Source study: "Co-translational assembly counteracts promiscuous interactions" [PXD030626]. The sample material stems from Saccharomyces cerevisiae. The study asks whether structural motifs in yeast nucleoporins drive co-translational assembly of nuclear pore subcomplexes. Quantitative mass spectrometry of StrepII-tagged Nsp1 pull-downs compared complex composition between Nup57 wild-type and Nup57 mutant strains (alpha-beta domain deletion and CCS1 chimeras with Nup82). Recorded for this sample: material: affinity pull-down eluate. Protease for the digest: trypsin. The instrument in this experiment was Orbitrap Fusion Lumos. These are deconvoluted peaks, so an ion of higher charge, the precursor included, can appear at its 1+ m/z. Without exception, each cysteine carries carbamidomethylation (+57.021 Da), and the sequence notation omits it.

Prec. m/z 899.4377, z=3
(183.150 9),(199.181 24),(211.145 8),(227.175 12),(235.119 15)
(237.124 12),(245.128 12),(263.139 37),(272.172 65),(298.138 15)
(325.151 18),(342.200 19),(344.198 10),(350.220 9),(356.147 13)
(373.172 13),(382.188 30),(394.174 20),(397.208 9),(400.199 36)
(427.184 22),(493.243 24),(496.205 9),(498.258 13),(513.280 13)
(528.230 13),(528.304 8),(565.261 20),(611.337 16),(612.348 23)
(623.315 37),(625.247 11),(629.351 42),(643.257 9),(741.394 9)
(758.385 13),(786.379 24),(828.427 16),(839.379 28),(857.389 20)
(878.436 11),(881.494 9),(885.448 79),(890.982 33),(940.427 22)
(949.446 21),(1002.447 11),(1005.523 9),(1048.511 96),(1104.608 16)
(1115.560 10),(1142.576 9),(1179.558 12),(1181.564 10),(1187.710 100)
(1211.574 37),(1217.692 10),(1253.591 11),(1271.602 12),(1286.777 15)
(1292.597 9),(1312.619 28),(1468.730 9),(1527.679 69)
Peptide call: LLDSVTPEEASELTYYGSEVIHPF
Match confidence: 99%
Modifications: none; Formula: C123H182N26O42; Share of listed intensity explained: 44%; Protein's organism: Saccharomyces cerevisiae; Measured neutral mass: 2695.291 Da; Termini: one end was not made by the enzyme; Stretches of unproven order: S4-V5, P7-E12, P23-F24
Peaks accounted for:
199.18 a2
227.18 b2
245.13 y2-H2O
263.14 y2
342.20 b3
350.22 VIH internal
356.15 PEE internal
373.17 GSEV internal
382.19 y3-H2O
400.20 y3
427.18 PEEA internal
513.28 y4
528.30 b5
611.34 b6-H2O
612.35 y5
629.35 b6
643.26 PEEASE internal
741.39 y6
828.43 y7
885.45 y8
1048.51 y9
1211.57 y10
1253.59 b12-H2O
1271.60 b12
1312.62 y11